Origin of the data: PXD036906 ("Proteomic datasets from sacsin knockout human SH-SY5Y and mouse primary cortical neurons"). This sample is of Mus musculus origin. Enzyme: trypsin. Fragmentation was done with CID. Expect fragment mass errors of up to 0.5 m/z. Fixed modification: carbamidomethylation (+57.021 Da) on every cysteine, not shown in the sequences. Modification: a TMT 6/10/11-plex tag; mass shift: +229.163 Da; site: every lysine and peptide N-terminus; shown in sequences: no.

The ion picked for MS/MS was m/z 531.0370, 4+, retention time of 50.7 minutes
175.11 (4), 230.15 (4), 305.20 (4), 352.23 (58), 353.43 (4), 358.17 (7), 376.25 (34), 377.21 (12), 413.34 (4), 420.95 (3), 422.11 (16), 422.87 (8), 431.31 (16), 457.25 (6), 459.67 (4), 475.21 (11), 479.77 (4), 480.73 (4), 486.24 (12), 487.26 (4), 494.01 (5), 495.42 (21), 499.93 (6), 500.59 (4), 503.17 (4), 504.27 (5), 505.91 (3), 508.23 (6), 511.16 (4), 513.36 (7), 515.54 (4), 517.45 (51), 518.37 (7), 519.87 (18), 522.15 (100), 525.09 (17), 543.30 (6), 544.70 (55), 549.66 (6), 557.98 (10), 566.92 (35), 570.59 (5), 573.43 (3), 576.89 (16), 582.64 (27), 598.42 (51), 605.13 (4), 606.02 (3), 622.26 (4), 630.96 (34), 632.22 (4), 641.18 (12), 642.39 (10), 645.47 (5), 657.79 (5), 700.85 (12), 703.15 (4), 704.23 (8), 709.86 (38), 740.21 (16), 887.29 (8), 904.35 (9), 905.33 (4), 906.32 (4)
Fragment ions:
y1: 376.25
y2: 475.21
y4++: 352.23
y8++: 517.45
y9++: 566.92
b8++: 495.42
b9++: 544.70
b13++: 709.86
y1-H2O: 358.17
y2-H2O: 457.25
b8-H2O++: 486.24
b13-H2O++: 700.85
y6++ or b7++: 431.31
y10++ or b11++: 630.96
y1 isotope: 377.21
Candidate sequences: {"VSAADSTQVDGGTPMVK": "confident"}
Modified residues: only the fixed ones | Formula: C84[13C]8H155N21[15N]2O31S | Calculated mass: 2120.1189 Da | Error: -0.0 ppm | Intensity explained: 46% | Bond coverage: 5 of 16 | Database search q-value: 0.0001 | Taxon: Mus musculus | Measured neutral mass: 2120.119 Da | Order not fixed by the main ion series: V1-Q8, D10-T13, P14-M15